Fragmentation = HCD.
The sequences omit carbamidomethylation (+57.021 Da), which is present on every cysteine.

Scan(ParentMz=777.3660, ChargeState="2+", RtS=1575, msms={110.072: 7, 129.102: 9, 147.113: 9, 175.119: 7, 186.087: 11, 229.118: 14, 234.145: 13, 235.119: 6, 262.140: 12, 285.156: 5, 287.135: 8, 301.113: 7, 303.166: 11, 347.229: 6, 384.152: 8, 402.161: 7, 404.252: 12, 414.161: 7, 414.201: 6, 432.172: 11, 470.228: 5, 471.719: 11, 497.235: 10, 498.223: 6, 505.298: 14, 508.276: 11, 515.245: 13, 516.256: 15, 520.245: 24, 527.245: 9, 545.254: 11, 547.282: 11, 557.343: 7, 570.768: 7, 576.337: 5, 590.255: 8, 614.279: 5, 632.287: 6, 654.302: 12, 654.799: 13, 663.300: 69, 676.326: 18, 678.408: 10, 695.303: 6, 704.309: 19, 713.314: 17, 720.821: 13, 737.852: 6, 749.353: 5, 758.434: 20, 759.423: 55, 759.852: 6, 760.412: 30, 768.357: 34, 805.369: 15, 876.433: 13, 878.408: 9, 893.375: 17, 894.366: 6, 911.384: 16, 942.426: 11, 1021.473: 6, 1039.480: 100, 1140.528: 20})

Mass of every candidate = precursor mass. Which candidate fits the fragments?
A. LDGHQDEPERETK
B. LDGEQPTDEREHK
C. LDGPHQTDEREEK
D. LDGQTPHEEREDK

Best fit: D
Matched b and y ions per candidate: 5 for A, 5 for B, 8 for C and 19 for D.

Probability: 0.99
Assigned peaks: y1 +K 147.113, y2 +D 262.140, y4 +RE 547.282, y5 +E 676.326, y6 +E 805.369, y7 +H 942.426, y7^2 471.719, y8 +P 1039.480, y8^2 520.245, y9 +T 1140.528, y9^2 570.768, y11^2 +GQ 663.300, y12^2 +D 720.821, b2 +LD 229.118, b4 +GQ 414.201, b5 +T 515.245, b7 +PH 749.353, b8 +E 878.408, b12^2 704.309, y1-H2O 129.102, y8-H2O 1021.473, y11-H2O^2 654.302, y11-NH3^2 654.799, b5-H2O 497.235, b5-NH3 498.223, b12-H2O^2 695.303, precursor-H2O^2 768.357, internal-GQ 186.087, internal-PH 235.119, internal-GQT 287.135, internal-DGQ 301.113, internal-DGQT 402.161, imm. H 110.072